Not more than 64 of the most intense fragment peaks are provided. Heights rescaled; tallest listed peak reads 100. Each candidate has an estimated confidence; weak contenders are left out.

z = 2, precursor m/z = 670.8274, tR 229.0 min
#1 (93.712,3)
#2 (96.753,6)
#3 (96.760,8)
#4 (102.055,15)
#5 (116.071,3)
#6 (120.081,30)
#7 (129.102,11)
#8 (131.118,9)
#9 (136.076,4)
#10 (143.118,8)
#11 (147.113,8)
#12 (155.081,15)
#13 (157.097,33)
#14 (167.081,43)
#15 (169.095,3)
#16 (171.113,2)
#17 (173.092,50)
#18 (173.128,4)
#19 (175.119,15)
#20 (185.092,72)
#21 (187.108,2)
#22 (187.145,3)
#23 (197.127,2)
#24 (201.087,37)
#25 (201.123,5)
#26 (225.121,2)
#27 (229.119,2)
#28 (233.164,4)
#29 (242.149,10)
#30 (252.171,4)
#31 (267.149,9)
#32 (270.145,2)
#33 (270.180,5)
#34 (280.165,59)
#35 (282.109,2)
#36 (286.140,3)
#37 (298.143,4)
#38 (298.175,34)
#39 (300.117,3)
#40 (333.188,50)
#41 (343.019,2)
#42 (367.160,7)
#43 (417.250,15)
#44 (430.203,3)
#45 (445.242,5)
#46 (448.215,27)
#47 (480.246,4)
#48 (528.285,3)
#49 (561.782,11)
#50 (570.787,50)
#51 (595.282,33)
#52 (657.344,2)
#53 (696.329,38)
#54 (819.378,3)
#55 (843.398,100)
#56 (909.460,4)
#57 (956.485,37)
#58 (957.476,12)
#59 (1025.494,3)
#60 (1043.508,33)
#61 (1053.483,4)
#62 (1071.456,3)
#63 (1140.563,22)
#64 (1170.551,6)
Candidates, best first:
#1 AEPSIFTFN(+0.98)GTR 99%
Calculated monoisotopic mass: 1339.6408 Da
Cleavages seen: 9 of 11
Precursor neutral mass: 1339.640 Da
Assigned peaks: 175.12 y1+, 333.19 y3+, 448.22 y4+, 595.28 y5+, 696.33 y6+, 843.40 y7+, 956.49 y8+, 1043.51 y9+, 1140.56 y10+, 570.79 y10++, 201.09 b2+, 298.14 b3+, 430.20 y4-H2O+, 1025.49 y9-H2O+, 561.78 y10-H2O++, 367.16 b4-H2O+, 480.25 b5-H2O+, 173.09 a2+, 270.15 a3+, 157.10 int PS-CO, 167.08 int PS-H2O, 173.13 int SI-CO, 185.09 int PS, 201.12 int SI, 280.17 int PSI-H2O, 298.18 int PSI, 445.24 int PSIF, 102.06 imm. E, 120.08 imm. F

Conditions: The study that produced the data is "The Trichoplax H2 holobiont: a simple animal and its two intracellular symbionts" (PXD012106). Species of origin: Trichoplax sp. H2. Sample conditions: material: whole animals. Digestion enzyme: trypsin. Tandem mass spectra were obtained on Q Exactive by means of HCD fragmentation.